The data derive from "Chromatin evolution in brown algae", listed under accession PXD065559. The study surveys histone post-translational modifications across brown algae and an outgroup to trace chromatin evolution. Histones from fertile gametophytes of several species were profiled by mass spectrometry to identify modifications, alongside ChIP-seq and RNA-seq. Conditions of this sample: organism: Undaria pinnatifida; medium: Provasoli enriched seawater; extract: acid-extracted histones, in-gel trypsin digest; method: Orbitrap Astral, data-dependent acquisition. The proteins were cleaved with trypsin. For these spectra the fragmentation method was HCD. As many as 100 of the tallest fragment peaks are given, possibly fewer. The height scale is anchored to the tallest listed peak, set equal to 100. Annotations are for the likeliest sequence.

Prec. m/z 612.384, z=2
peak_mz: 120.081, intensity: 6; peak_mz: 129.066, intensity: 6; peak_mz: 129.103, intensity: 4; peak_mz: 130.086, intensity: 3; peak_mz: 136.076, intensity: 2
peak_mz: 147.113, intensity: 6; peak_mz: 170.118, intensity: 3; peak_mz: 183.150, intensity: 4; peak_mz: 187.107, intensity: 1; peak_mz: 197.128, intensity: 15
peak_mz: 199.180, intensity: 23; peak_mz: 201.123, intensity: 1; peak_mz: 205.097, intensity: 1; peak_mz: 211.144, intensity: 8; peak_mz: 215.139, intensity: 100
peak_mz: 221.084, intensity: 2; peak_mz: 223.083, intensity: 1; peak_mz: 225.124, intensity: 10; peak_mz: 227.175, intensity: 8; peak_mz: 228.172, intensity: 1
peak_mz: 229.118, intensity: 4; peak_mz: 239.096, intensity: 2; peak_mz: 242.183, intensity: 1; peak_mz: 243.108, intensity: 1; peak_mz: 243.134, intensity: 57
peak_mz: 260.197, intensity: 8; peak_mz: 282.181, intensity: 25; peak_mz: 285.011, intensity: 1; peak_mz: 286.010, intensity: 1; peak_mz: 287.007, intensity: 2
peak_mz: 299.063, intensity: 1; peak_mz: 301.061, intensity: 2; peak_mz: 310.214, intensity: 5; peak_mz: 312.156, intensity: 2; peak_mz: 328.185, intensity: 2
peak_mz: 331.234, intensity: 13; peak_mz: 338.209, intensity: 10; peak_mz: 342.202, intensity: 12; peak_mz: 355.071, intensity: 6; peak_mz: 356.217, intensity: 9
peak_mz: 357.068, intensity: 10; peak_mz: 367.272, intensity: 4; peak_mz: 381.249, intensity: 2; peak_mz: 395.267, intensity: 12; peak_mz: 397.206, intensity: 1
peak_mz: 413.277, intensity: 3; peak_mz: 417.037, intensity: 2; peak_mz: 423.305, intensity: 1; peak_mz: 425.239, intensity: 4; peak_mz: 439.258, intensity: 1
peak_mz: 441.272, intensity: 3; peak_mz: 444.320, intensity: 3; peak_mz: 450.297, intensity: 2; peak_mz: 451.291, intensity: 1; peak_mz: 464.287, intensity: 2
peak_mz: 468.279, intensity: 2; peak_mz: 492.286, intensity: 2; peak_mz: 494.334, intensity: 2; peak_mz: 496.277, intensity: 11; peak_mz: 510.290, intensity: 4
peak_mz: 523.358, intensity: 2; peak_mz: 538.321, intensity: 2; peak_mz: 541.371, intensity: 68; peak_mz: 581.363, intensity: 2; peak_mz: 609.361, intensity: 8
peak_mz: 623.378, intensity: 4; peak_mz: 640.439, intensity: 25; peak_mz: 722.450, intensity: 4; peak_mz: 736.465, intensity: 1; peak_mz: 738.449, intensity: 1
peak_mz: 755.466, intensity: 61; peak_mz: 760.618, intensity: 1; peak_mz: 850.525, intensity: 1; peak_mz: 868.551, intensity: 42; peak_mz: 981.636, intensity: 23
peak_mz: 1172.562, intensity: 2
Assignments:
147.113  y1 +K
260.197  y2 +L
331.234  y3 +A
444.320  y4 +L
541.371  y5 +P
640.439  y6 +V
755.466  y7 +D
868.551  y8 +L
981.636  y9 +I
243.134  b2 +EI
356.217  b3 +I
129.103  y1-H2O
130.086  y1-NH3
225.124  b2-H2O
338.209  b3-H2O
451.291  b4-H2O
215.139  a2
183.150  int PL-CO
197.128  int VP
199.180  int II-CO
201.123  int LD-CO
211.144  int PL
227.175  int II
229.118  int LD
282.181  int PLA
310.214  int VPL
312.156  int DVP
328.185  int LDV
342.202  int ILD
381.249  int VPLA
395.267  int PLAL
425.239  int LDVP
441.272  int ILDV
Best match: EIILDVPLALK, probability 80%; or EIIIDVPLALK, probability 15%
These differ only by I and L, which have the same mass.
Precursor neutral mass: 1222.753 Da